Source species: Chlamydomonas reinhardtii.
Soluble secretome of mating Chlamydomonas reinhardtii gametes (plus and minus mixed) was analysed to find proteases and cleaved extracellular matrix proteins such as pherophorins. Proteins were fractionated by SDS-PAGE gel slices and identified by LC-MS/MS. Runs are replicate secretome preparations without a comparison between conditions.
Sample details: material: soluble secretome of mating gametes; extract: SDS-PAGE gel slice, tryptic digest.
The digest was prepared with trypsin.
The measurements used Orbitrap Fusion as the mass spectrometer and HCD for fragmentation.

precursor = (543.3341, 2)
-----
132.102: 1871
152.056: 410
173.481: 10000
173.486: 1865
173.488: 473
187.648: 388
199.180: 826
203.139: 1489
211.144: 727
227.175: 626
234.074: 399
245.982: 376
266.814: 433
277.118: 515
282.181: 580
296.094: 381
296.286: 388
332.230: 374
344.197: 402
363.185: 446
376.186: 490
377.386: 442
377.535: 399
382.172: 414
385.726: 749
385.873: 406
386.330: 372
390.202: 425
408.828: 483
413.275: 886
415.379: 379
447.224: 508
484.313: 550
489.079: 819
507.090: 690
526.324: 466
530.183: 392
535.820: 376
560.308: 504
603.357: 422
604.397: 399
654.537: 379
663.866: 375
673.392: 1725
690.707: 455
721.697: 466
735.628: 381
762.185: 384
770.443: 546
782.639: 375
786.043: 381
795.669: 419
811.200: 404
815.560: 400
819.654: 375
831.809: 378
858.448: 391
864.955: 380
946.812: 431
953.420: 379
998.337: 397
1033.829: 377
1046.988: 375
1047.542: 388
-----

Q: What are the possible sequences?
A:
* ILFEVAPLAL, very high, 99%

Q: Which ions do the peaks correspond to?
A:
ion	m/z
y1	132.102
y2	203.139
y4	413.275
y5	484.313
b2	227.175
b6	673.392
b7	770.443
a2	199.180

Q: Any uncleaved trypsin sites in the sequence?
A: No, none.

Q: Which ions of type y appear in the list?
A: y1, y2, y4 and y5.

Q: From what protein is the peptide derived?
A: Sedoheptulose-1,7-bisphosphatase, chloroplastic (CSBP, P46284), residues 320 to 329; number of other genes with the same peptide: 2.